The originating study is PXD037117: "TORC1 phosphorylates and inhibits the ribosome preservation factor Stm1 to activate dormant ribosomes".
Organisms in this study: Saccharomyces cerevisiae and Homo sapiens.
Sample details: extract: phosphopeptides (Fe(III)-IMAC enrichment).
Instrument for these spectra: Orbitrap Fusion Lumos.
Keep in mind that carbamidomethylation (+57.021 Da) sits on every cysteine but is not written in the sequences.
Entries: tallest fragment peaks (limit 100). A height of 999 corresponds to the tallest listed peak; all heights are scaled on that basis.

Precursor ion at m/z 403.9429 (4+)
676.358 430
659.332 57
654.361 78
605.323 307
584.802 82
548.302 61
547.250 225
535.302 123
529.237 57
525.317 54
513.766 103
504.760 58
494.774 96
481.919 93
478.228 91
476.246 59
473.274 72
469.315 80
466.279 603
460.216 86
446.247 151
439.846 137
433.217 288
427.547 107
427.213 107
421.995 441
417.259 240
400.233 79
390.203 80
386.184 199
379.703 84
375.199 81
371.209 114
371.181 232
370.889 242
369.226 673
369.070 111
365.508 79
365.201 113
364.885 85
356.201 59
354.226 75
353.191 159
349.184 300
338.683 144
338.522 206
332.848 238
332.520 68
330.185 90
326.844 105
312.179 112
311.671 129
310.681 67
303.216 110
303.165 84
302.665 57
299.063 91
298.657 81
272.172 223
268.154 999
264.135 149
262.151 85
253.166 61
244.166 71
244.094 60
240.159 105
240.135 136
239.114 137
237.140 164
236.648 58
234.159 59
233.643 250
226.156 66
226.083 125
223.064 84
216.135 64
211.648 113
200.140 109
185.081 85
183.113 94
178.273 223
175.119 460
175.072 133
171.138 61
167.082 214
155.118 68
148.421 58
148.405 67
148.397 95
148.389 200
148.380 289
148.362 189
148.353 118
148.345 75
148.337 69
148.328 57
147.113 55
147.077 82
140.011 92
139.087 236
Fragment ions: 175.119 is y1 | 303.216 is y2 | 417.259 is y3 | 548.302 is y4 | 605.323 is y5 | 303.165 is y5^2 | 676.358 is y6 | 338.683 is y6^2 | 446.247 is y8^2 | 494.774 is y9^2 | 330.185 is y9^3 | 386.184 is y13^4 | 200.140 is b2 | 400.233 is y3-NH3 | 659.332 is y6-NH3 | 183.113 is b2-NH3
Suggested sequence: AKEES[Phospho]PSKAGMNKR
Chance of being right: 99%
Other candidates: n/a
Modified residues: phosphorylation on S5
Formula: C62H110N21O25PS
Precursor mass error: -0.9 ppm
Share of listed intensity explained: 18%
Observed mass: 1611.742 Da
Residues whose order the peaks leave open: E3-S5, S7-K8